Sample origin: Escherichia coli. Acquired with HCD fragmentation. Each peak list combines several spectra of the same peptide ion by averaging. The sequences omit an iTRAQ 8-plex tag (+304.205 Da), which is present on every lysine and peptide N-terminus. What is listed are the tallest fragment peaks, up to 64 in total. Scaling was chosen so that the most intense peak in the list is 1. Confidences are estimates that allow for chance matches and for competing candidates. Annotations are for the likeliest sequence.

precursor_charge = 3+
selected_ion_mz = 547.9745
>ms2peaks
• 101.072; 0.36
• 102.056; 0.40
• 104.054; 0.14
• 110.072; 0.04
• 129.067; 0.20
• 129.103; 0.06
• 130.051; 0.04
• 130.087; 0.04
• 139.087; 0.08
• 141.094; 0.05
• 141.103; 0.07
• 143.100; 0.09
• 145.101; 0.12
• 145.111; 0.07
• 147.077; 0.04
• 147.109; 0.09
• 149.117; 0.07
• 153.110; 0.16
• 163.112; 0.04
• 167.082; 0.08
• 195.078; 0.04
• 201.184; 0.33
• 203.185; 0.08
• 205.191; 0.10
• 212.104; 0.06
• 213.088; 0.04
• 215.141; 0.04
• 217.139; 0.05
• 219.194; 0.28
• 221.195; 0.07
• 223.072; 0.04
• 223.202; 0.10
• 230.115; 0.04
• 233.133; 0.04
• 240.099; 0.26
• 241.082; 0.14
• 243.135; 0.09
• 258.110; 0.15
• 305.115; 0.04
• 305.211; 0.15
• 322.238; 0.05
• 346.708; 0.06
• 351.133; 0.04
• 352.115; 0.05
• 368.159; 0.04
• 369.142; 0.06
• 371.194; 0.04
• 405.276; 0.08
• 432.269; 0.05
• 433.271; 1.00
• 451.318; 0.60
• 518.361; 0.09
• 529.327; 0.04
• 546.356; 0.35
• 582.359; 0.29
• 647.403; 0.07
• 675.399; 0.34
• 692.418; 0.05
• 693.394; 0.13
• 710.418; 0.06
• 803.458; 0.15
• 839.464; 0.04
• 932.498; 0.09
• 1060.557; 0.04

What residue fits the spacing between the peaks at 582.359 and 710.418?
A difference of 128.059 is observed; it matches glutamine (Q), residue mass 128.059.

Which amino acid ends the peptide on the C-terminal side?
K, lysine.

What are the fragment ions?
451.318 (y1), 582.359 (y2), 710.418 (y3), 839.464 (y4), 433.271 (b1), 546.356 (b2), 675.399 (b3), 803.458 (b4), 932.498 (b5), 1060.557 (b6), 693.394 (y3-NH3), 529.327 (b2-NH3), 405.276 (a1), 518.361 (a2), 647.403 (a3), 215.141 (int(LE-CO)), 230.115 (int(EQ-CO)), 240.099 (int(EQ-H2O)), 243.135 (int(LE)), 258.110 (int(EQ)), 371.194 (int(LEQ)), 101.072 (immonium Q), 102.056 (immonium E), 104.054 (immonium M), 305.211 (cleaved tag)

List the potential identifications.
QLEQEQMK (99%)

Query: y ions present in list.
y1, y2, y3 and y4.

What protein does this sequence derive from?
Large ribosomal subunit protein bL19 (rplS, P0A7K6), residues 7 to 14.

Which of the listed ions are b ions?
b1, b2, b3, b4, b5 and b6.